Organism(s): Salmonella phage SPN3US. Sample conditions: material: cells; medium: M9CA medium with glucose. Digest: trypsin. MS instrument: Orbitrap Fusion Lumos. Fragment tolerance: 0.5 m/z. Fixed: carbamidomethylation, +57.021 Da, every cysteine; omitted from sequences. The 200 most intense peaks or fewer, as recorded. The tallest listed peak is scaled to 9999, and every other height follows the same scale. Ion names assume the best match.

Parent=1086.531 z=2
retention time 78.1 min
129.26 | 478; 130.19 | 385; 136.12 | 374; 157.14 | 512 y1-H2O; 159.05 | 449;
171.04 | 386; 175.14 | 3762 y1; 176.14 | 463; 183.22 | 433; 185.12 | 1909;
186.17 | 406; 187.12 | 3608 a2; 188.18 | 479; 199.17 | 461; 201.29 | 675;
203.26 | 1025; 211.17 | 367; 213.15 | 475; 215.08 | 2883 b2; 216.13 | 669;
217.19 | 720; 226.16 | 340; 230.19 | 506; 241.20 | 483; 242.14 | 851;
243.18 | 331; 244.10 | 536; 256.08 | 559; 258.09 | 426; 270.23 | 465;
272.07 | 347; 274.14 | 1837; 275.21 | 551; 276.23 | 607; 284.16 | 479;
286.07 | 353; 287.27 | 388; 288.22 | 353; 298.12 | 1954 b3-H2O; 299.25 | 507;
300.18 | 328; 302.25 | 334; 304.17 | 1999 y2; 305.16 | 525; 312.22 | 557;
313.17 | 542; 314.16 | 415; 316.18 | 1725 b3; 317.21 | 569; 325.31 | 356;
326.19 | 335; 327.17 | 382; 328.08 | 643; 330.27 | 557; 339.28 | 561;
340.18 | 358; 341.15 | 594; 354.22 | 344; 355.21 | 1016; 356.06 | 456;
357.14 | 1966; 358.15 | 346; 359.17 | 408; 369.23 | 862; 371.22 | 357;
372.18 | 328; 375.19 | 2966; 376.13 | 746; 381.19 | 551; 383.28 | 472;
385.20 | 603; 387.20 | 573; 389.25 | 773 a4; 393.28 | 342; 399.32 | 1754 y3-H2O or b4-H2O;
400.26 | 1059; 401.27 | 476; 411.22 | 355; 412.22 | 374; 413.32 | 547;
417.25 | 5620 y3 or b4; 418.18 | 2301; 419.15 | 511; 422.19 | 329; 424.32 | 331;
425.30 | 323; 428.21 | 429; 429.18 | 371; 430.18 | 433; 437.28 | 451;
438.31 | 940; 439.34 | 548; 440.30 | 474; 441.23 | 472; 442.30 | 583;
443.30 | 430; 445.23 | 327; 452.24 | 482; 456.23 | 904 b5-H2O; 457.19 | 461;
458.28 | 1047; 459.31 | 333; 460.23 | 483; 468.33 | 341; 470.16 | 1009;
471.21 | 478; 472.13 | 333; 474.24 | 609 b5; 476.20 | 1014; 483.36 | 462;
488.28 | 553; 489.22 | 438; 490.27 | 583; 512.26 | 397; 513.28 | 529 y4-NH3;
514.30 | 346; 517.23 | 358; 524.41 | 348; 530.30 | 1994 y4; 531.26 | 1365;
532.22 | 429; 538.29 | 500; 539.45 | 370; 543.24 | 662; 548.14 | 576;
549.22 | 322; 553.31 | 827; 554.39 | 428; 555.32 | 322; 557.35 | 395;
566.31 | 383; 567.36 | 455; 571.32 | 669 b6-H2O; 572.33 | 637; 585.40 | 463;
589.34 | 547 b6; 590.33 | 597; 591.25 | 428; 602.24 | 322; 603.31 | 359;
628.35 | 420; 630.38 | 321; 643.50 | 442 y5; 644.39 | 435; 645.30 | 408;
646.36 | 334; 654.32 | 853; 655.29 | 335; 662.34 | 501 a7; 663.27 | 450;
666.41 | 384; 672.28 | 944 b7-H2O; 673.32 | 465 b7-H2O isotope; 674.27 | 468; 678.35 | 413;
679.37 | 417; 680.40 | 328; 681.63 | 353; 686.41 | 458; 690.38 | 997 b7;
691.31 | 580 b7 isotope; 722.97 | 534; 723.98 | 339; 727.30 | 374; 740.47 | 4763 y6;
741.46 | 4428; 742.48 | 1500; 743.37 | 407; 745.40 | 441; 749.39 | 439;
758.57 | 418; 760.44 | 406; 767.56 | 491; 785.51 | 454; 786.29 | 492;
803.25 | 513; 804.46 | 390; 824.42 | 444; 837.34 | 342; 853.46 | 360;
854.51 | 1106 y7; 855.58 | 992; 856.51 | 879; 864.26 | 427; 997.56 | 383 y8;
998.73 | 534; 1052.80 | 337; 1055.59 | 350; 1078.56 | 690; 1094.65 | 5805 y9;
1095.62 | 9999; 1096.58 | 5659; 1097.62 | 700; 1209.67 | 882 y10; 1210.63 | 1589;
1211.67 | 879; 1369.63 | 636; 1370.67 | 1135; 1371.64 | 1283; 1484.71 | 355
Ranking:
1. DVTTGDTLCDPE[+14.0157]NPIILER 85%
Mods: methylation on E12
Chemical formula: C91H150N24O35S
Calculated monoisotopic mass: 2171.0416 Da
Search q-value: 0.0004
Order taken from the database: D1-V2, T4-G5, L8-C9